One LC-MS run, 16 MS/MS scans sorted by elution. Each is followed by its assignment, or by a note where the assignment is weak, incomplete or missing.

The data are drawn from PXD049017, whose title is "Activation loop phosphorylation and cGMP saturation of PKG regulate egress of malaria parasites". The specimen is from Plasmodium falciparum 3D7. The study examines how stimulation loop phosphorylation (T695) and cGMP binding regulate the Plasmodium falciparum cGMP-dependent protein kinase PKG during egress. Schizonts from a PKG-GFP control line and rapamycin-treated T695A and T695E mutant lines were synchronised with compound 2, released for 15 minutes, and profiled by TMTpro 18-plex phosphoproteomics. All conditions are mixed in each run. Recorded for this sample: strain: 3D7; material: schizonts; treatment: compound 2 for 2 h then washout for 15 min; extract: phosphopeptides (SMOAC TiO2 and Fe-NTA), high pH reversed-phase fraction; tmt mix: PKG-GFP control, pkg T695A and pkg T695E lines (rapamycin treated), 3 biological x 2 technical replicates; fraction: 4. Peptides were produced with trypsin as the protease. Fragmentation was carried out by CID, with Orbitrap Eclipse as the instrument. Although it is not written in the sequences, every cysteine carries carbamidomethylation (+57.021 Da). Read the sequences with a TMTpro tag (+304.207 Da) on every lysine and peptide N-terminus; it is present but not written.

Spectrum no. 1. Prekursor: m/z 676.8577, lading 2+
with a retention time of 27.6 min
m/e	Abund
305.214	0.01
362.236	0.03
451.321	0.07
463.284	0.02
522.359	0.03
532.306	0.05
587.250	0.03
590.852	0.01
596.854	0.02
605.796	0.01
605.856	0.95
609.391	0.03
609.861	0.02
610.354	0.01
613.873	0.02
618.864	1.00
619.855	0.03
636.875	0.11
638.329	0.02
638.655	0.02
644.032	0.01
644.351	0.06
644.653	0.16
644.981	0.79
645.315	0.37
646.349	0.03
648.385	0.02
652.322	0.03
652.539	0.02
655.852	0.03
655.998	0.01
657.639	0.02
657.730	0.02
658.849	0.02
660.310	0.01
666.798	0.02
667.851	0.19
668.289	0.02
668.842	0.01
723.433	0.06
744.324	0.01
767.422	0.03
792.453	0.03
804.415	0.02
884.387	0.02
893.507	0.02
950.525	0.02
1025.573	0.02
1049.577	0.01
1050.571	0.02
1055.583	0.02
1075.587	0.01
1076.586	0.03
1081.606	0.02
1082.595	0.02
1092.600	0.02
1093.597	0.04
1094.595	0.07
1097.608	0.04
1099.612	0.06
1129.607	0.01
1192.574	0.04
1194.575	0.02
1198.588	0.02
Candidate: GTS(ph)NSAK
How sure: 0.90
Next best: none found
Peak assignments:
intact tag: 305.21
b(1)+: 362.24
y(1)+: 451.32
b(2)+: 463.28
y(2)+: 522.36
b(3)-H3PO4+: 532.31
y(3)+: 609.39
b(4)-H3PO4+: 646.35
parent-H2O++: 667.85
y(4)+: 723.43
b(4)+: 744.32
y(5)-H3PO4+: 792.45
b(6)-H3PO4+: 804.42
b(6)-H2O+: 884.39
y(6)-H3PO4+: 893.51

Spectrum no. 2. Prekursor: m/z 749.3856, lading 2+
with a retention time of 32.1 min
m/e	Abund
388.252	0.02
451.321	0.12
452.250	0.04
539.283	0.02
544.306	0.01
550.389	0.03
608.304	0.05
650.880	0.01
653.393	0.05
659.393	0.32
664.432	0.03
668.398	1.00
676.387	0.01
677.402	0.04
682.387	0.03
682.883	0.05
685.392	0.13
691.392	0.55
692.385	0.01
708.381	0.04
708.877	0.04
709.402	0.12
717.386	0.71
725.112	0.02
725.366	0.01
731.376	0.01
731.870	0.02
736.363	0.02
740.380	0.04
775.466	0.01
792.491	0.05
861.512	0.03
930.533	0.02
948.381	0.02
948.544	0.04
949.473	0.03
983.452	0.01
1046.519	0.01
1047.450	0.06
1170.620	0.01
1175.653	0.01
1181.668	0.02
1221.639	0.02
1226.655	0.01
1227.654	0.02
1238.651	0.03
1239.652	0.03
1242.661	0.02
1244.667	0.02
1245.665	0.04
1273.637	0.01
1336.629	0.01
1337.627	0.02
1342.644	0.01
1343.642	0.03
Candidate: M(ox)SS(ph)QNVK
How sure: 0.90
Next best: none found
Peak assignments:
y(1)+: 451.32
b(1)+: 452.25
b(2)+: 539.28
y(2)+: 550.39
b(3)-H3PO4+: 608.30
y(3)+: 664.43
parent-CH4SO++: 717.39
b(4)-H3PO4+: 736.36
parent-H2O++: 740.38
y(4)-NH3+: 775.47
y(4)+: 792.49
y(5)-H3PO4+: 861.51
b(5)+: 948.38
y(6)-H3PO4+: 948.54
b(6)-H3PO4+: 949.47
b(6)-CH4SO+: 983.45
y(6)+: 1046.52
b(6)+: 1047.45

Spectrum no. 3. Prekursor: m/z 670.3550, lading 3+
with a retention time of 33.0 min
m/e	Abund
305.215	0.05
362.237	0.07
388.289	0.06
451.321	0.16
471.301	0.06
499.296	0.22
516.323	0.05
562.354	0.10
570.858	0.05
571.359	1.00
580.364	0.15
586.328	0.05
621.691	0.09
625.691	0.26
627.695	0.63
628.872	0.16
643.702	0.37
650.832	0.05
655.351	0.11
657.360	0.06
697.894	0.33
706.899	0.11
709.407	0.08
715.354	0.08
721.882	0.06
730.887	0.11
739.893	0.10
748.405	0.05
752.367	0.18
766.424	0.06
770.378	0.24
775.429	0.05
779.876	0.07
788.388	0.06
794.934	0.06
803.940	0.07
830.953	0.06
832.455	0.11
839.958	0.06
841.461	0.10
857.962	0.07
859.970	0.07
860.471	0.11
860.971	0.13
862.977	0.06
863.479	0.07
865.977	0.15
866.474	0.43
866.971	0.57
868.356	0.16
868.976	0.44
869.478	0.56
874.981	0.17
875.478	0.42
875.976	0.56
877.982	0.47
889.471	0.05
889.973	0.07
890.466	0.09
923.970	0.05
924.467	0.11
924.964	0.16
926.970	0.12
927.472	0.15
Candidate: GHSS(ph)DKEEK
How sure: 0.85
Next best: GHS(ph)SDKEEK (0.15)
The doubt is over which residue is modified.
Peak assignments (first sequence):
intact tag: 305.22
b(1)+: 362.24
y(1)+: 451.32
a(2)+: 471.30
b(2)+: 499.30
y(2)-H2O+: 562.35
y(4)++: 571.36
y(2)+: 580.36
b(3)+: 586.33
y(5)++: 628.87
b(6)++: 650.83
b(4)-H3PO4+: 655.35
y(7)-H3PO4++: 706.90
y(3)+: 709.41
b(7)++: 715.35
b(8)-H3PO4++: 730.89
b(5)-H3PO4+: 770.38
y(8)-H3PO4++: 775.43
b(8)++: 779.88
b(5)+: 868.36

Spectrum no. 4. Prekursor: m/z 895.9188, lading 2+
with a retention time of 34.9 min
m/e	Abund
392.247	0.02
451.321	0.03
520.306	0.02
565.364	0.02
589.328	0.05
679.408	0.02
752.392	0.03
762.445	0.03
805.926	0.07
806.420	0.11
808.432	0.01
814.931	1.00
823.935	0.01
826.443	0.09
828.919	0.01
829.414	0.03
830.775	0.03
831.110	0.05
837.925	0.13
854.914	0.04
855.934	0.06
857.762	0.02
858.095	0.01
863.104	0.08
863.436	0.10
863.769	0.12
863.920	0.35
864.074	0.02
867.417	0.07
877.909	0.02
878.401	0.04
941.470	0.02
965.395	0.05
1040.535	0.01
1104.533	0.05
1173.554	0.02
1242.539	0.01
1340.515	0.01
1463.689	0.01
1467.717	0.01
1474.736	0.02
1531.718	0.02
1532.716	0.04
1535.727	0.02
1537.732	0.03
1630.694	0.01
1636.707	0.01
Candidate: SQS(ph)YDM(ox)NNK
How sure: 0.99
Next best: none found
Peak assignments:
b(1)+: 392.25
y(1)+: 451.32
b(2)+: 520.31
y(2)+: 565.36
b(3)-H3PO4+: 589.33
y(3)+: 679.41
b(4)-H3PO4+: 752.39
y(4)-CH4SO+: 762.45
y(4)-H2O+: 808.43
y(4)+: 826.44
parent-CH4SO++: 863.92
b(5)-H3PO4+: 867.42
y(5)+: 941.47
b(5)+: 965.40
y(6)-CH4SO+: 1040.54
y(6)+: 1104.53
y(7)-H3PO4+: 1173.55
b(8)-H3PO4+: 1242.54
b(8)+: 1340.52

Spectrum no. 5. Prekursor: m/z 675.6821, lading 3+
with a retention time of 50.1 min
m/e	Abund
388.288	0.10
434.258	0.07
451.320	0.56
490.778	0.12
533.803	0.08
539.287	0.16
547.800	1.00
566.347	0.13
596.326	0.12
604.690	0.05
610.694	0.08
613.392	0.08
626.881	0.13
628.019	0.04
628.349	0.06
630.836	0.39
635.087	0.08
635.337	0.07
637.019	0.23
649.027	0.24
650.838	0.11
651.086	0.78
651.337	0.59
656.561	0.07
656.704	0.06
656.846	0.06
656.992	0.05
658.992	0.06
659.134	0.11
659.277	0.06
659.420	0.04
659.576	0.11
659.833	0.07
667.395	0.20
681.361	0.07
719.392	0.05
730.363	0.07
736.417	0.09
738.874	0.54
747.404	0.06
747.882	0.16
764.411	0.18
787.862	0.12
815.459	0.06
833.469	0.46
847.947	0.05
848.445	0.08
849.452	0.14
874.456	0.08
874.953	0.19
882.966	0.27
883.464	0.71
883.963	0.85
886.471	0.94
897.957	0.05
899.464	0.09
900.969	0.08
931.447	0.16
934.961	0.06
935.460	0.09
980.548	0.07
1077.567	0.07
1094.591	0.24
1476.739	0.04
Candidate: ERLYNNPS(ph)TDK
How sure: 0.99
Next best: none found
Peak assignments:
b(1)+: 434.26
y(1)+: 451.32
b(5)++: 490.78
b(6)-NH3++: 539.29
b(6)++: 547.80
y(2)+: 566.35
b(7)++: 596.33
b(8)-H3PO4++: 630.84
y(3)+: 667.40
b(9)-H3PO4++: 681.36
y(4)-H3PO4+: 736.42
b(10)-H3PO4++: 738.87
y(10)-H3PO4++: 747.40
b(10)++: 787.86
y(5)-H3PO4+: 833.47
y(5)+: 931.45
b(5)+: 980.55
b(6)-NH3+: 1077.57
b(6)+: 1094.59
b(10)-H3PO4+: 1476.74

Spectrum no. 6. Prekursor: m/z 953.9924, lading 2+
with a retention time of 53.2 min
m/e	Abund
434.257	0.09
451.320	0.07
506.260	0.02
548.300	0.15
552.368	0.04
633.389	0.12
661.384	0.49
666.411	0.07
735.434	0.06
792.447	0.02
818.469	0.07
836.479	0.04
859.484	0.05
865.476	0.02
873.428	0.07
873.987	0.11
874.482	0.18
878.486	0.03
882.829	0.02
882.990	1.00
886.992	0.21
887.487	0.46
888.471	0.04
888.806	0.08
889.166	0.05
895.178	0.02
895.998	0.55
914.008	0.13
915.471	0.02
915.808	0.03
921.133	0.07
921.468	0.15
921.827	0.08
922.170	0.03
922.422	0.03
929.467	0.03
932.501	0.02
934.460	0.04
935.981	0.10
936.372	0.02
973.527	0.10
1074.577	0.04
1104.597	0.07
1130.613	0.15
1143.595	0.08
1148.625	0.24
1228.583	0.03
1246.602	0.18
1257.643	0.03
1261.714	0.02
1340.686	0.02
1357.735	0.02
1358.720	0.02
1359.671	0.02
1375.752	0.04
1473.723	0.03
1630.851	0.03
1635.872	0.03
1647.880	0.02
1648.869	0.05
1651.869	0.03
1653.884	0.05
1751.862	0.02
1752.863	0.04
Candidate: ENLPTNTS(ph)NTK
How sure: 0.98
Next best: none found
Peak assignments:
b(1)+: 434.26
y(1)+: 451.32
b(2)+: 548.30
y(2)+: 552.37
a(3)+: 633.39
b(3)+: 661.38
y(3)+: 666.41
y(4)-H3PO4+: 735.43
y(5)-H3PO4+: 836.48
b(5)+: 859.48
y(5)+: 934.46
b(6)+: 973.53
b(7)+: 1074.58
b(8)-H3PO4+: 1143.60
y(8)-H3PO4+: 1148.63
y(8)-H2O+: 1228.58
y(8)+: 1246.60
b(9)-H3PO4+: 1257.64
y(9)-H3PO4+: 1261.71
y(10)-H3PO4+: 1375.75
y(10)+: 1473.72

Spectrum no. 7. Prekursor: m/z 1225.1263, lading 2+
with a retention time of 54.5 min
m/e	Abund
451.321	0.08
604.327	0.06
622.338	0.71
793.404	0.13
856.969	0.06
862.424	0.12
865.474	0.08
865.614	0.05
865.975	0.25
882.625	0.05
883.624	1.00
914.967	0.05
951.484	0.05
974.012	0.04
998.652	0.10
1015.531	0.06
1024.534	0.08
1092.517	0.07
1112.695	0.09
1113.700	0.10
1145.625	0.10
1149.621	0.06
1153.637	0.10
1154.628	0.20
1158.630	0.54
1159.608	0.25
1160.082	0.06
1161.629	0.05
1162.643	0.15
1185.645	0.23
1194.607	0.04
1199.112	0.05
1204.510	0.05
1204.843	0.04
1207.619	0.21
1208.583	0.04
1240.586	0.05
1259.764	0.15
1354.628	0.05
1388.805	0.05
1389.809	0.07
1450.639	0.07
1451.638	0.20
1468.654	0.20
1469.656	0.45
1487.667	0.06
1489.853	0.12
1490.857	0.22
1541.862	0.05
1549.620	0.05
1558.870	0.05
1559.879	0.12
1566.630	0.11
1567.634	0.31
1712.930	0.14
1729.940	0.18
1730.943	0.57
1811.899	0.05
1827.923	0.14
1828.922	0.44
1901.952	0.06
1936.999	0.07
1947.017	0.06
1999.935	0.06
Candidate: TTDGNS(ph)TEFNDKK
How sure: 0.95
Next best: none found
Peak assignments:
y(1)+: 451.32
b(3)-H2O+: 604.33
b(3)+: 622.34
b(5)+: 793.40
b(6)-H3PO4+: 862.42
y(10)-H3PO4++: 865.47
y(2)-H2O+: 865.61
y(2)+: 883.62
y(3)+: 998.65
b(8)-H3PO4+: 1092.52
y(4)+: 1112.70
y(4)+ M+1: 1113.70
y(5)+: 1259.76
y(6)+: 1388.81
y(6)+ M+1: 1389.81
b(11)-H3PO4+: 1468.65
y(7)+: 1489.85
y(8)-H3PO4+: 1558.87
b(11)+: 1566.63
y(10)-H3PO4+: 1729.94
y(10)+: 1827.92

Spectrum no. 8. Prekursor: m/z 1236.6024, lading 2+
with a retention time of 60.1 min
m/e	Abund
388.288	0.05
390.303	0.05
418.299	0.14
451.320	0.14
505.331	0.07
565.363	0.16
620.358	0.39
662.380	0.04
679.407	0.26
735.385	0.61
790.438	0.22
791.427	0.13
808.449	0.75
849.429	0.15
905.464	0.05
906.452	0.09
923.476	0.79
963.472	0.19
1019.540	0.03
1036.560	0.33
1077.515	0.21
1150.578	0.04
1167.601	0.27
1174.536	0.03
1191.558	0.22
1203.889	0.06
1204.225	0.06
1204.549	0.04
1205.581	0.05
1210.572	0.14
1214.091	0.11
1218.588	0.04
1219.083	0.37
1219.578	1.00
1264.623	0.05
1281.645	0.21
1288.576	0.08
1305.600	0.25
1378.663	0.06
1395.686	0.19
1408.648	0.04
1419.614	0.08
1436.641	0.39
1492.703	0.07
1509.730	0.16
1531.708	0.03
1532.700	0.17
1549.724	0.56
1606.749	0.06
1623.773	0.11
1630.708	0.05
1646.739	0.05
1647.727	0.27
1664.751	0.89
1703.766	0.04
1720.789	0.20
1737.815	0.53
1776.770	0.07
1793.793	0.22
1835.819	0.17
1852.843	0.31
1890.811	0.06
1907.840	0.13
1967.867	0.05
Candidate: LSDDNNNNNMIDENNK
How sure: 0.99
Next best: none found
Peak assignments:
a(1)+: 390.30
b(1)+: 418.30
y(1)+: 451.32
b(2)+: 505.33
y(2)+: 565.36
b(3)+: 620.36
y(3)-NH3+: 662.38
y(3)+: 679.41
b(4)+: 735.39
y(4)-H2O+: 790.44
y(4)-NH3+: 791.43
y(4)+: 808.45
b(5)+: 849.43
y(5)-H2O+: 905.46
y(5)-NH3+: 906.45
y(5)+: 923.48
b(6)+: 963.47
y(6)-NH3+: 1019.54
y(6)+: 1036.56
b(7)+: 1077.52
y(7)-NH3+: 1150.58
y(7)+: 1167.60
b(8)-NH3+: 1174.54
b(8)+: 1191.56
y(8)-NH3+: 1264.62
y(8)+: 1281.65
b(9)-NH3+: 1288.58
b(9)+: 1305.60
y(9)-NH3+: 1378.66
y(9)+: 1395.69
a(10)+: 1408.65
b(10)-NH3+: 1419.61
b(10)+: 1436.64
y(10)-NH3+: 1492.70
y(10)+: 1509.73
b(11)-H2O+: 1531.71
b(11)-NH3+: 1532.70
b(11)+: 1549.72
y(11)-NH3+: 1606.75
y(11)+: 1623.77
b(12)-H2O+: 1646.74
b(12)-NH3+: 1647.73
b(12)+: 1664.75
y(12)-NH3+: 1720.79
y(12)+: 1737.82
b(13)-NH3+: 1776.77
b(13)+: 1793.79
y(13)-NH3+: 1835.82
y(13)+: 1852.84
b(14)-NH3+: 1890.81
b(14)+: 1907.84
y(14)+: 1967.87

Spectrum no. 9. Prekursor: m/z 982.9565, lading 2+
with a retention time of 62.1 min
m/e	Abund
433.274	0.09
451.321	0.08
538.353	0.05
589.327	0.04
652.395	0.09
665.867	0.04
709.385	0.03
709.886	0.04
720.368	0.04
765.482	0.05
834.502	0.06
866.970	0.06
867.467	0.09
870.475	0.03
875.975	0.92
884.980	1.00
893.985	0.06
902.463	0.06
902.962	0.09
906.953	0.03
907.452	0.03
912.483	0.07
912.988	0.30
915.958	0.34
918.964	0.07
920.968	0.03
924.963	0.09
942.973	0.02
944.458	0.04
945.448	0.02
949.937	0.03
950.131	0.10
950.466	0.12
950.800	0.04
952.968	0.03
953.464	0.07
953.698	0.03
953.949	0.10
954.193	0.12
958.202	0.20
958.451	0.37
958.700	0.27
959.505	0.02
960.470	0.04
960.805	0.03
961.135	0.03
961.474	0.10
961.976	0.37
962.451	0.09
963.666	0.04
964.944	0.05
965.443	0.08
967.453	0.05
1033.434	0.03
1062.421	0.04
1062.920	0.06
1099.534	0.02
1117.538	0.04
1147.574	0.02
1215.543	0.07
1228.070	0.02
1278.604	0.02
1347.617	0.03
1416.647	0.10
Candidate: QSS(ph)MTNS(ph)INSK
How sure: 0.55
Next best: QS(ph)SMTNS(ph)INSK (0.30)
The doubt is over which residue is modified.
Peak assignments (first sequence):
b(1)+: 433.27
y(1)+: 451.32
y(2)+: 538.35
b(3)-H3PO4+: 589.33
y(3)+: 652.40
b(4)-H3PO4+: 720.37
y(4)+: 765.48
y(5)-H3PO4+: 834.50
b(6)+: 1033.43
y(7)+: 1147.57
b(8)-H3PO4+: 1215.54
y(8)+: 1278.60
y(9)-H3PO4+: 1347.62

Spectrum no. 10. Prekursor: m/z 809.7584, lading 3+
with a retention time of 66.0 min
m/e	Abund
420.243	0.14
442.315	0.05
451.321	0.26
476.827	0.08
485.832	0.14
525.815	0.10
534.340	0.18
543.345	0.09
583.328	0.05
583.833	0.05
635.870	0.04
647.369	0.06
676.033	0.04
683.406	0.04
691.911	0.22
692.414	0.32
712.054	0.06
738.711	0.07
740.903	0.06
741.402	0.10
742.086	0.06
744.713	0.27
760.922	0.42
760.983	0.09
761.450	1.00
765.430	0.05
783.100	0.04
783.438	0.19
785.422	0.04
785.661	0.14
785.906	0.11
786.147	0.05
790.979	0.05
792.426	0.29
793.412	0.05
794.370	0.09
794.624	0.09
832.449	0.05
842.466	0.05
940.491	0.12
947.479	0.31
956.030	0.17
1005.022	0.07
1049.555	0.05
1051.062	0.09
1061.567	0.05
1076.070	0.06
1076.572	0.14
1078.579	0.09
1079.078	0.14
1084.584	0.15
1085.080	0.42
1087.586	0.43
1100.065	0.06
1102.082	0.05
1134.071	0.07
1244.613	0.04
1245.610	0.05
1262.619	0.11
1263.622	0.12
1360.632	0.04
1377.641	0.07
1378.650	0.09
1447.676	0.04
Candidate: DNINADLSDDS(ph)KK
How sure: 0.99
Next best: none found
Peak assignments:
b(1)+: 420.24
y(2)++: 442.32
y(1)+: 451.32
y(3)-H3PO4++: 476.83
y(3)++: 525.82
y(4)-H3PO4++: 534.34
y(4)++: 583.33
y(4)++ M+1: 583.83
b(3)+: 647.37
y(7)-H3PO4++: 691.91
y(7)-H3PO4++ M+1: 692.41
y(7)++: 740.90
y(7)++ M+1: 741.40
b(5)+: 832.45
b(6)+: 947.48
b(9)-H2O+: 1244.61
b(9)-H2O+ M+1: 1245.61
b(9)+: 1262.62
b(9)+ M+1: 1263.62
b(10)-NH3+: 1360.63
b(10)+: 1377.64
b(10)+ M+1: 1378.65

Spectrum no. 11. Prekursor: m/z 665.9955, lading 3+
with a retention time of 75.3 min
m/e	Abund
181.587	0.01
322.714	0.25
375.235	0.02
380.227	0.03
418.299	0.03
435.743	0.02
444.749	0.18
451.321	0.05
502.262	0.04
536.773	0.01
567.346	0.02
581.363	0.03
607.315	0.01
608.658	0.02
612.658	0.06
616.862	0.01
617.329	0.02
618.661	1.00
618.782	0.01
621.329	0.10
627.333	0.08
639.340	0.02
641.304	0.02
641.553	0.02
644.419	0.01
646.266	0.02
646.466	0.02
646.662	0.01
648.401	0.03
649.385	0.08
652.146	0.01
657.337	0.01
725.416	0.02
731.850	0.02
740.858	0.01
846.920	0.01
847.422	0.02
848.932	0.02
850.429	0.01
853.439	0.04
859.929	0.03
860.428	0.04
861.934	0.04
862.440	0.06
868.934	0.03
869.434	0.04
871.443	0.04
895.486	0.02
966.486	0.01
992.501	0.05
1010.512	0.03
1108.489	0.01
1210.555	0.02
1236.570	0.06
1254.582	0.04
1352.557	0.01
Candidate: LYSGTS(ph)DEDLRSLR
How sure: 0.95
Next best: none found
Peak assignments:
y(5)++: 322.71
y(3)+: 375.24
y(6)++: 380.23
b(1)+: 418.30
y(7)-H2O++: 435.74
y(7)++: 444.75
y(8)++: 502.26
y(9)-H3PO4++: 536.77
b(2)+: 581.36
y(5)+: 644.42
b(4)+: 725.42
y(13)-H3PO4++: 740.86
b(13)-H3PO4++: 862.44
b(6)-H3PO4+: 895.49
b(7)-H3PO4+: 1010.51
b(7)+: 1108.49
b(9)-H3PO4+: 1254.58
b(9)+: 1352.56

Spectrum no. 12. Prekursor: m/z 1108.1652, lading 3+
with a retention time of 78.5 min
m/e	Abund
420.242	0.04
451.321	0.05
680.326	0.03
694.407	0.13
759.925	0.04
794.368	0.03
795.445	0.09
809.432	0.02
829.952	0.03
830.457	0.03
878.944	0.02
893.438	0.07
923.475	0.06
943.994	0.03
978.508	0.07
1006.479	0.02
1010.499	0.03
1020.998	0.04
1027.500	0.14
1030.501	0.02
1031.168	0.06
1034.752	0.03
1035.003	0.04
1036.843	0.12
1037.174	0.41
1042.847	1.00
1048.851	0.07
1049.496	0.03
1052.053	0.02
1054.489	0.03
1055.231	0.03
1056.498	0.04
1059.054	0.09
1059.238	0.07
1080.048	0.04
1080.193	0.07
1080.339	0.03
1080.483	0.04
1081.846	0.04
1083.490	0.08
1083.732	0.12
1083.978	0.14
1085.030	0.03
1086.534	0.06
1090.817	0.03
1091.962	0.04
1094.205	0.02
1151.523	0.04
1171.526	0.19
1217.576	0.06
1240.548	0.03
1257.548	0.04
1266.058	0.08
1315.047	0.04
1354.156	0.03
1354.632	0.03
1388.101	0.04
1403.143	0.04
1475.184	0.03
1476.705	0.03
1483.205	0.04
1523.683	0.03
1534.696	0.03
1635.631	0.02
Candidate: DMENVYDS(ph)NNS(ph)AKYNDNEK
How sure: 0.99
Next best: none found
Peak assignments:
b(1)+: 420.24
y(1)+: 451.32
b(3)+: 680.33
y(3)+: 694.41
y(7)++: 759.93
b(4)+: 794.37
y(8)++: 795.45
y(4)+: 809.43
y(9)-H3PO4++: 829.95
y(9)-H3PO4++ M+1: 830.46
y(9)++: 878.94
b(5)+: 893.44
y(5)+: 923.48
y(11)-H3PO4++: 943.99
y(12)-H3PO4++: 1027.50
b(6)+: 1056.50
y(6)+: 1086.53
b(14)-H3PO4++: 1151.52
b(7)+: 1171.53
b(8)-H3PO4+: 1240.55
b(16)-H3PO4++: 1266.06
b(16)++: 1315.05
y(18)-H3PO4++: 1403.14
b(11)-H3PO4+: 1635.63

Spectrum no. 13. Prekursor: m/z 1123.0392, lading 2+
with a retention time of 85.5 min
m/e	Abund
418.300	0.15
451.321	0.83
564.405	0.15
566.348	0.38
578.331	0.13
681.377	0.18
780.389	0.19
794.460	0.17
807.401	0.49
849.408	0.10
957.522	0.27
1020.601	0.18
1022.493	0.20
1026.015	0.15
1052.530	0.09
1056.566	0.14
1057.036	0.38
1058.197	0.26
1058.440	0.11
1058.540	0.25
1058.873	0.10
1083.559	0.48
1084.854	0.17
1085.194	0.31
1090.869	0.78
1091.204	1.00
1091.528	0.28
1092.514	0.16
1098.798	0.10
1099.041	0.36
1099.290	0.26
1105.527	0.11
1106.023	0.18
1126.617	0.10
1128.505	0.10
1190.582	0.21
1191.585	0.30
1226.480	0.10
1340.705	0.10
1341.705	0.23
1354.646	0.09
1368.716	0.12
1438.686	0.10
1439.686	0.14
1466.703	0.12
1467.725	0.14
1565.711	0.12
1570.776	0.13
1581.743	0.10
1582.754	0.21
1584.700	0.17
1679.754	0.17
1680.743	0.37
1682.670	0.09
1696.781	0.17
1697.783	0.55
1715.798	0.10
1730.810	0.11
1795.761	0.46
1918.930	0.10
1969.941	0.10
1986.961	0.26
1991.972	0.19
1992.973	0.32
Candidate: ICNDTNS(ph)VYLDDK
How sure: 0.98
Next best: none found
Peak assignments:
b(1)+: 418.30
y(1)+: 451.32
y(2)+: 566.35
b(2)+: 578.33
y(3)+: 681.38
y(4)+: 794.46
b(4)+: 807.40
y(5)+: 957.52
b(6)+: 1022.49
b(8)-H3PO4+: 1190.58
b(8)-H3PO4+ M+1: 1191.59
y(9)-H3PO4+: 1340.71
y(9)+: 1438.69
y(9)+ M+1: 1439.69
b(12)-H3PO4+: 1696.78

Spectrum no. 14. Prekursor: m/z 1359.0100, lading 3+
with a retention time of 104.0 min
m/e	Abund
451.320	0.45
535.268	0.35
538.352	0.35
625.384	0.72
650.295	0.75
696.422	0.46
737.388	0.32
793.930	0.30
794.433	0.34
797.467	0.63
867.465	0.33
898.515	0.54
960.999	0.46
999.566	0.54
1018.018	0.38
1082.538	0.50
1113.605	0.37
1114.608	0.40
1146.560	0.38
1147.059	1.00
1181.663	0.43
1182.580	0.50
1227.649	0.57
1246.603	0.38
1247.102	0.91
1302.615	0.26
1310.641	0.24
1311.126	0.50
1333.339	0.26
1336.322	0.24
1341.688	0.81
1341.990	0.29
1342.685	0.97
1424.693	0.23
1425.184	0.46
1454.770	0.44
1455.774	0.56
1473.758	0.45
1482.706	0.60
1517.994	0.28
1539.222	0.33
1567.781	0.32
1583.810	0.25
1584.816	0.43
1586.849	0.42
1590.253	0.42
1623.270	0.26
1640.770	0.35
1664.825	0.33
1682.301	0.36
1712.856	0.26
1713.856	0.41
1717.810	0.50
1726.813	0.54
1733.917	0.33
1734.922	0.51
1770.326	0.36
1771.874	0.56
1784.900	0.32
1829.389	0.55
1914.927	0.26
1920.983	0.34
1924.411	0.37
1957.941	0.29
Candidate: DDDVKYELFGENEEAEELNNNTTTASSK
How sure: 0.99
Next best: none found
Peak assignments:
y(1)+: 451.32
b(2)+: 535.27
y(2)+: 538.35
y(3)+: 625.38
b(3)+: 650.30
y(4)+: 696.42
b(7)++: 737.39
b(8)++: 793.93
b(8)++ M+1: 794.43
y(5)+: 797.47
b(9)++: 867.47
y(6)+: 898.52
y(7)+: 999.57
y(8)+: 1113.61
y(8)+ M+1: 1114.61
b(14)++: 1146.56
b(14)++ M+1: 1147.06
b(5)+: 1181.66
y(9)+: 1227.65
b(16)++: 1246.60
b(16)++ M+1: 1247.10
b(17)-NH3++: 1302.62
b(17)++: 1311.13
y(10)+: 1341.69
y(10)+ M+1: 1342.69
b(19)++: 1424.69
b(19)++ M+1: 1425.18
y(11)+: 1454.77
b(7)-H2O+: 1455.77
b(7)+: 1473.76
y(12)+: 1583.81
y(12)+ M+1: 1584.82
b(8)+: 1586.85
y(13)+: 1712.86
y(13)+ M+1: 1713.86
b(9)+: 1733.92
b(9)+ M+1: 1734.92

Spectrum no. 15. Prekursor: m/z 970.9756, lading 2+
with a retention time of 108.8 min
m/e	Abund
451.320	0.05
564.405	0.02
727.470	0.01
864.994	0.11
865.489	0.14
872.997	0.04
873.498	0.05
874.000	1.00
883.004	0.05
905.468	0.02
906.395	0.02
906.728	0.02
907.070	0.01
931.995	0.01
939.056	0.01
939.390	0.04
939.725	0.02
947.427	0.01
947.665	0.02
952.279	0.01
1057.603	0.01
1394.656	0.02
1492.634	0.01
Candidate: S(ph)FVS(ph)NNTYLK
How sure: 0.35
Next best: SFVS(ph)NNT(ph)YLK (0.30); S(ph)FVSNNT(ph)YLK (0.20)
The doubt is over which residue is modified.
Peak assignments (first sequence):
y(1)+: 451.32
y(2)+: 564.41
y(3)+: 727.47

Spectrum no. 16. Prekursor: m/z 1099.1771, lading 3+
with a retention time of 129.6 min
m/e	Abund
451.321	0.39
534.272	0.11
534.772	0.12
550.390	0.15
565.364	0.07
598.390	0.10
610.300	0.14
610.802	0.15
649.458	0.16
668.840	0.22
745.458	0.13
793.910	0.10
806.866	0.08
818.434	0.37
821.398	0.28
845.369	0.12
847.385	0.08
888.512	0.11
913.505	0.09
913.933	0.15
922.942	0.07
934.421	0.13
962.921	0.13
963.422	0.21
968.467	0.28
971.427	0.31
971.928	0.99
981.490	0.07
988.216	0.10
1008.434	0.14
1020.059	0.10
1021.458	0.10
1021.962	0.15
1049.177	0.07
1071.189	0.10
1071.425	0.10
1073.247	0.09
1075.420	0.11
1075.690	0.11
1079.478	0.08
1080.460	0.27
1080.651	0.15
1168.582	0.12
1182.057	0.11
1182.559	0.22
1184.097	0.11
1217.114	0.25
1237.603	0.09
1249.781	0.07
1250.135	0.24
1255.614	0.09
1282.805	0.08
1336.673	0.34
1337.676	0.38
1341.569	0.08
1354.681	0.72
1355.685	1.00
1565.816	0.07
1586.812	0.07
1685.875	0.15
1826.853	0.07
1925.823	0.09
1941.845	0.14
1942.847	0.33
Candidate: NADTDFVTSVPLDEFNEYSS(ph)DNK
How sure: 0.75
Next best: NADTDFVTSVPLDEFNEYS(ph)SDNK (0.15)
The doubt is over which residue is modified.
Peak assignments (first sequence):
y(1)+: 451.32
y(2)+: 565.36
b(5)+: 821.40
y(4)+: 847.39
y(5)+: 934.42
y(13)-NH3++: 962.92
y(13)-NH3++ M+1: 963.42
b(6)+: 968.47
y(13)++: 971.43
y(6)-H2O+: 1079.48
y(6)-NH3+: 1080.46
b(8)+: 1168.58
b(9)-H2O+: 1237.60
b(9)+: 1255.61
b(10)-H2O+: 1336.67
b(10)-H2O+ M+1: 1337.68
b(10)+: 1354.68
b(10)+ M+1: 1355.69
y(13)+: 1941.85